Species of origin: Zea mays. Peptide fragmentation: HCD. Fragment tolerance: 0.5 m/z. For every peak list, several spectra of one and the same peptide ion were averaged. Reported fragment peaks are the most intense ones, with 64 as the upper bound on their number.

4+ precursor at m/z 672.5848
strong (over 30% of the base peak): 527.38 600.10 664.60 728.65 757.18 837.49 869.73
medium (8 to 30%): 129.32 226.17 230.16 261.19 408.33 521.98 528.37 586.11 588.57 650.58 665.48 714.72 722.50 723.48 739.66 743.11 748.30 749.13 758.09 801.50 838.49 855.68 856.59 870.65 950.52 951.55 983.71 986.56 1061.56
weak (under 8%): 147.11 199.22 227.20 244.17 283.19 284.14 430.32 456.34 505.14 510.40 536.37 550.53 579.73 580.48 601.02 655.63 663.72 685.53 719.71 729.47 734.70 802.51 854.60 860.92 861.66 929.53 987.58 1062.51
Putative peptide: RVVGDPFRDGVEQGPQIDGEQFNK [confident]
Mods: none
Monoisotopic mass: 2686.3099 Da
Bonds covered: 14 of 23
Residues the ladder does not order: R1-D5, P6-D9, P15-Q16, G19-E20
Matched peaks: y1 (147.11), y2-NH3 (244.17), y2 (261.19), y3 (408.33), b5-NH3 (510.40), b9++ (521.98), b5 (527.38), b5 isotope (528.37), y4 (536.37), b10++ (550.53), y10++ (588.57), b11++ (600.10), b12++ (664.60), y6 (722.50), y6 isotope (723.48), b13++ (728.65), b14++ (757.18), y7 (837.49), y7 isotope (838.49), b16++ (869.73), y8 (950.52), y8 isotope (951.55), b18++ (983.71), y9-NH3 (1061.56), y9-NH3 isotope (1062.51)